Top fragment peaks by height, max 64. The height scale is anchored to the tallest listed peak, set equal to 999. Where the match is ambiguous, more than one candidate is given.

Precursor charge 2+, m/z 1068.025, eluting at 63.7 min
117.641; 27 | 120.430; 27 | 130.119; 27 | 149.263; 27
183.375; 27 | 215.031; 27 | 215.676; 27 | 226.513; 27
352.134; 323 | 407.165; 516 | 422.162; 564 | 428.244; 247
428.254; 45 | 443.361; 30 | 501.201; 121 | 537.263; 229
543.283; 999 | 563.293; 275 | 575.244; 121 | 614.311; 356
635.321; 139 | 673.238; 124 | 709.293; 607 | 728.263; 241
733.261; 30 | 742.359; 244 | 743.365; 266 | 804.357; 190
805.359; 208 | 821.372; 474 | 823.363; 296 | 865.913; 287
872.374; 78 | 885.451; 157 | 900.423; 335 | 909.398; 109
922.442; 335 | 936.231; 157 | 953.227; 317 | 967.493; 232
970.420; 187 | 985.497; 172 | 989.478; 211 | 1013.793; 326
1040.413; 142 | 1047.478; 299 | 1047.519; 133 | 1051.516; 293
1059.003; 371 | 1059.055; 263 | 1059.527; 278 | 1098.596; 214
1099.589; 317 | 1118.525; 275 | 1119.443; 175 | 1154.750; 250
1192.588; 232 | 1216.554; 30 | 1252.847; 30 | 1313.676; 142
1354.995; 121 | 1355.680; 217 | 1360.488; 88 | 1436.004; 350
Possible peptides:
- KAC(+47.98)ADATLSQITNNIDPVGR | doubtful
Labelled peaks:
422.162  b4
428.254  y4
543.283  y5
709.293  b7
804.357  b8-H2O
909.398  b9
967.493  y9-H2O
985.497  y9
1059.003  precursor-H2O 2+
1059.527  precursor-NH3 2+
1098.596  y10
1313.676  y12

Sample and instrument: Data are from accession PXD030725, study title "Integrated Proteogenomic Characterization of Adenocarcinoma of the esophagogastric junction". The sample analysed here came from Homo sapiens. Sample conditions: material: esophagogastric junction tissue. The peptides come from proteins digested with trypsin. These spectra were measured on autoflex.